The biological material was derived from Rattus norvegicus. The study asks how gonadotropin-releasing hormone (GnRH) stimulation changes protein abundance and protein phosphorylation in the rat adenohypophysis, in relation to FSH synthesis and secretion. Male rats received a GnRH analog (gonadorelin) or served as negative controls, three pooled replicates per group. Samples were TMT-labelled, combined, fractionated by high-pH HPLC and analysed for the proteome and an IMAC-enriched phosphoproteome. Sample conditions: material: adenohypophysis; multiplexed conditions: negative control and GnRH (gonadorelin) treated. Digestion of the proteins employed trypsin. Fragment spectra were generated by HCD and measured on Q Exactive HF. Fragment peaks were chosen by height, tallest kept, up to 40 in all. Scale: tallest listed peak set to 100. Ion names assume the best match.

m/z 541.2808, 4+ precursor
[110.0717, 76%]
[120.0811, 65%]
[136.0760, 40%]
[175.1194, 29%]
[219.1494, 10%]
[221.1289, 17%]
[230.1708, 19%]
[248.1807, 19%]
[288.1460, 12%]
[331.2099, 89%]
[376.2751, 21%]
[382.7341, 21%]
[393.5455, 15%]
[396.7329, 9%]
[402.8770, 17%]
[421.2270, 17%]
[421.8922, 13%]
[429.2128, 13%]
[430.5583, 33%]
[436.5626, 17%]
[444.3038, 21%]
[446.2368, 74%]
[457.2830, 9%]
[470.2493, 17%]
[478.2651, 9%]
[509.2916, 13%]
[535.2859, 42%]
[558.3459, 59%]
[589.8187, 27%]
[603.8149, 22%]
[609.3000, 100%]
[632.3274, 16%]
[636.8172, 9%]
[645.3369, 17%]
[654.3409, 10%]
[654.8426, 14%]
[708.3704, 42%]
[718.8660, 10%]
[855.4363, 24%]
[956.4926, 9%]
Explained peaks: 175.1194 is y1 | 331.2099 is y3 | 446.2368 is y4 | 609.3000 is y5 | 708.3704 is y6 | 855.4363 is y7 | 956.4926 is y8 | 444.3038 is b2 | 558.3459 is b3 | 396.7329 is b5^2 | 478.2651 is b6^2 | 535.2859 is b7^2 | 603.8149 is b8^2 | 402.8770 is b8^3 | 654.3409 is b9^2 | 436.5626 is b9^3 | 429.2128 is y4-NH3 | 645.3369 is b9-H2O^2 | 718.8660 is b10-H2O^2 | 110.0717 is imm(H) | 120.0811 is imm(F) | 136.0760 is imm(Y) | 230.1708 is tag ion | 654.8426 is b9^2 isotope
Ranked matches:
* [TMT6plex]-TLNPHYNHTFVYN[Deamidated]GVR, 0.99
PTMs: a TMT 6/10/11-plex tag on the N-terminus and deamidation on N13 | Formula: C96[13C]4H145N26[15N]O27 | Calculated monoisotopic mass: 2161.0908 Da | Precursor error: +1.5 ppm | Cleavages seen: 12 of 15 | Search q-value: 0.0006 | Source protein: Synaptotagmin-like protein 4 (Sytl4, Q8VHQ7) | Residues: 574-589 | Species: Rattus norvegicus | Neutral mass: 2161.094 Da | Stretches of unproven order: T1-L2, P4-H5, G14-V15